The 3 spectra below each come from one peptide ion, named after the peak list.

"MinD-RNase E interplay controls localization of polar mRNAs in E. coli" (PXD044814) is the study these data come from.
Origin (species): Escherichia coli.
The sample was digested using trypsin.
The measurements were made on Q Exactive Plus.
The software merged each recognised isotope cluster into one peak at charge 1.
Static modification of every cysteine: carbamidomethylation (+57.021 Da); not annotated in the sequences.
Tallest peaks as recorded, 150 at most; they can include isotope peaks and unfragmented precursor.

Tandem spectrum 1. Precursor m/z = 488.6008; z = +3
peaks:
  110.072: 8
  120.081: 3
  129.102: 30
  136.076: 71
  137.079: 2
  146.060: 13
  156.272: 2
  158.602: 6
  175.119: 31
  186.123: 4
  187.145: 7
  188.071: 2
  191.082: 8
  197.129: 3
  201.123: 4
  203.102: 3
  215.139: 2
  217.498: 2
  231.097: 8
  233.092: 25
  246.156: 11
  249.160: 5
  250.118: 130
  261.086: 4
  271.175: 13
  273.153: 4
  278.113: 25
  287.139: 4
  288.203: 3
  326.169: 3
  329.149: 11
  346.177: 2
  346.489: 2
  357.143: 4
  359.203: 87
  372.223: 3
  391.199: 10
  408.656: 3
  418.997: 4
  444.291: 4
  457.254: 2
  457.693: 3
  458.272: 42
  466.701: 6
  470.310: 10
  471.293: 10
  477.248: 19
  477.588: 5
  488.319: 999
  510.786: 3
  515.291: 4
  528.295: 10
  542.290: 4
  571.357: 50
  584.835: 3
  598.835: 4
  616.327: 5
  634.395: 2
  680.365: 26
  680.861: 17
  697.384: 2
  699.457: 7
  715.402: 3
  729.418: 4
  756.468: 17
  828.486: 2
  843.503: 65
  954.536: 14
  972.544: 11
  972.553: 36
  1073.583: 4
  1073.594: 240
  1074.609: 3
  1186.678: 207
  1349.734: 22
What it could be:
1) NYITESGKIVPSR | 0.99
Matched peaks:
m/z 136.076: imm. Y
m/z 137.079: imm. Y M+1
m/z 175.119: y1
m/z 186.123: int GK
m/z 187.145: int IT-CO
m/z 197.129: int VP
m/z 203.102: int TE-CO
m/z 215.139: int IT
m/z 231.097: int TE
m/z 250.118: a2
m/z 261.086: b2-NH3
m/z 273.153: int SGK
m/z 278.113: b2
m/z 359.203: y3
m/z 391.199: b3
m/z 458.272: y4
m/z 528.295: y10-H2O²⁺
m/z 571.357: y5
m/z 584.835: y11-H2O²⁺
m/z 699.457: y6
m/z 756.468: y7
m/z 843.503: y8
m/z 954.536: y9-H2O
m/z 972.544: y9
m/z 1073.594: y10
m/z 1186.678: y11
m/z 1349.734: y12

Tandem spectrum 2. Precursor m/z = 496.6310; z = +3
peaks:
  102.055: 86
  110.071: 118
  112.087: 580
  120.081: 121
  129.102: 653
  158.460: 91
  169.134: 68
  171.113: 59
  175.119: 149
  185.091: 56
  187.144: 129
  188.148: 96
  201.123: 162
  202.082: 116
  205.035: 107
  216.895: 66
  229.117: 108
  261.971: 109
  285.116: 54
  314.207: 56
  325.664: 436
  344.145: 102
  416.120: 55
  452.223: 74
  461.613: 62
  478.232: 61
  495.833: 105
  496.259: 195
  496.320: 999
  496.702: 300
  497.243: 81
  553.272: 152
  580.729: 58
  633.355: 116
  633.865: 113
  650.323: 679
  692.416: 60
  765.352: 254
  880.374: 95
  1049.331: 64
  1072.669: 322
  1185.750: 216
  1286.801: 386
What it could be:
1) SNTIVLKVAKDATK | 0.90
Matched peaks:
m/z 129.102: y1-H2O
m/z 202.082: b2
m/z 285.116: b3-H2O
m/z 314.207: int TIV
m/z 633.355: y6
m/z 692.416: y13-NH3²⁺
m/z 1072.669: y10
m/z 1185.750: y11
m/z 1286.801: y12

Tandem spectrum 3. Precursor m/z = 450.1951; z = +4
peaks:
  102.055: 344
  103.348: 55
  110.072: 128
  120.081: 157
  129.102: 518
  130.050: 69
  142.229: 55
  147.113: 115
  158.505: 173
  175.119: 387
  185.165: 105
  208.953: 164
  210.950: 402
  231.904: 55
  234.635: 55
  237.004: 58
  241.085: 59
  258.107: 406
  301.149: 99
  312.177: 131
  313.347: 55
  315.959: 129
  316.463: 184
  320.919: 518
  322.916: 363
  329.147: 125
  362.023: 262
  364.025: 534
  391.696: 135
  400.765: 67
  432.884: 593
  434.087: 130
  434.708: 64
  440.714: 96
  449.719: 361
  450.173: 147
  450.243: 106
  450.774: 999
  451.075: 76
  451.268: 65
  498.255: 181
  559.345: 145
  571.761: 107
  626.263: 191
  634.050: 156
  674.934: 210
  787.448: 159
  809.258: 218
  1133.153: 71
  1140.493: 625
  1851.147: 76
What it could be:
1) AADAAEEGGDEFHWHR | 0.90
Matched peaks:
m/z 102.055: imm. E
m/z 110.072: imm. H
m/z 120.081: imm. F
m/z 175.119: y1
m/z 258.107: b3
m/z 301.149: a4
m/z 312.177: y2
m/z 329.147: b4
m/z 391.696: y5²⁺
m/z 498.255: y3
m/z 626.263: y10-H2O²⁺
m/z 1140.493: y9